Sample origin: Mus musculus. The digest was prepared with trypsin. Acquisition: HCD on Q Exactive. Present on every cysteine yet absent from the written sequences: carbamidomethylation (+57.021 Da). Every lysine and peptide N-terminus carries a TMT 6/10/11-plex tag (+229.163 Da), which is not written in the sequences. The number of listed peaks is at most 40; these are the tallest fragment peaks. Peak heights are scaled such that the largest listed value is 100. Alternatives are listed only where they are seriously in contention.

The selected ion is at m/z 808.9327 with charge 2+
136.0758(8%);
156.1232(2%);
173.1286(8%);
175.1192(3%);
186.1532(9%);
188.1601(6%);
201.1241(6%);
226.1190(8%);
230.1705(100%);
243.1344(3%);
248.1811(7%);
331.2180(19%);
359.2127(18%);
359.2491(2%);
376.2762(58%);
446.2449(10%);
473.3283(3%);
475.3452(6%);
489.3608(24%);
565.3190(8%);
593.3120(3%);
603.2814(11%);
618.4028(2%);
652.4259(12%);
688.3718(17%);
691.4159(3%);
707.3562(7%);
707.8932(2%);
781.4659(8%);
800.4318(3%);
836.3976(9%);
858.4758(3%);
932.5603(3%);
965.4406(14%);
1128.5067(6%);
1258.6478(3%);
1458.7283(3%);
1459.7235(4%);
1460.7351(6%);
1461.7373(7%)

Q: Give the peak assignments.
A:
136.08 → imm(Y)
230.17 → cleaved tag
331.22 → a1
359.21 → b1
359.25 → y1-NH3
376.28 → y1
446.24 → b2
489.36 → y2
565.32 → a3
593.31 → b3
652.43 → y3
707.36 → b4
781.47 → y4
836.40 → b5
965.44 → b6
1128.51 → b7
1258.65 → y8

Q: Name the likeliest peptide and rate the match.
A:
  ESFNEEYLK: 99%

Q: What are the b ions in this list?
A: b1, b2, b3, b4, b5, b6 and b7.

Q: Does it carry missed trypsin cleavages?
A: Missed sites: 0.

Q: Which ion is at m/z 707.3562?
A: m/z: 707.3562 | Ion: b4 | Description: the first 4 residues (ESFN), charge 1+

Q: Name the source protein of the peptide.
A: Acid sphingomyelinase-like phosphodiesterase 3b (Smpdl3b, P58242), residues 253 to 261.